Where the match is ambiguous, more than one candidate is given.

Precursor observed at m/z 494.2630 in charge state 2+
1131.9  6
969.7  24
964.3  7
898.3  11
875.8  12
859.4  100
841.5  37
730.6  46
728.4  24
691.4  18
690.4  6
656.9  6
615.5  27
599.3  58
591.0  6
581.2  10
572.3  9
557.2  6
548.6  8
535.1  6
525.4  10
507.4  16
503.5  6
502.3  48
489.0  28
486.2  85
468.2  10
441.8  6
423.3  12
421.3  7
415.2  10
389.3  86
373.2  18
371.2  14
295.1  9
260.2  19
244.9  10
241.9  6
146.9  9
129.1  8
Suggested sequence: GAEDIIEIK
ID confidence: 99%
Calculated mass: 986.5284 Da; Intensity explained: 72%; Bond coverage: 7 of 8; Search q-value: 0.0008; From protein: Malate dehydrogenase (mdh2, A0A975BR22); Position in protein: 275-283; Species: Desulfonema magnum; Precursor neutral mass: 986.511 Da; Order taken from the database: G1-A2
Fragment assignments:
1131.9  6 "?"
969.7  24 "?"
964.3  7 "?"
898.3  11 "?"
875.8  12 "?"
859.4  100 "y7"
841.5  37 "b8"
730.6  46 "y6"
728.4  24 "b7"
691.4  18 "?"
690.4  6 "?"
656.9  6 "?"
615.5  27 "y5"
599.3  58 "b6"
591.0  6 "?"
581.2  10 "b6-H2O"
572.3  9 "?"
557.2  6 "?"
548.6  8 "?"
535.1  6 "?"
525.4  10 "?"
507.4  16 "?"
503.5  6 "y4 M+1"
502.3  48 "y4"
489.0  28 "?"
486.2  85 "b5"
468.2  10 "b5-H2O"
441.8  6 "?"
423.3  12 "?"
421.3  7 "?"
415.2  10 "?"
389.3  86 "y3"
373.2  18 "b4"
371.2  14 "y3-H2O"
295.1  9 "?"
260.2  19 "y2"
244.9  10 "?"
241.9  6 "?"
146.9  9 "y1"
129.1  8 "b2"

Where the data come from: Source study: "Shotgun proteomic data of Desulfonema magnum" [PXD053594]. The biological source of the sample is Desulfonema magnum str. Montpellier. Experimental condition: material: cells; medium: butyrate; extract: whole-cell lysate, in-solution tryptic digest (shotgun). Proteolysis was carried out with trypsin. The experiment used Bruker Daltonics amaZon series as its mass spectrometer. Fragment tolerance: 0.5 m/z.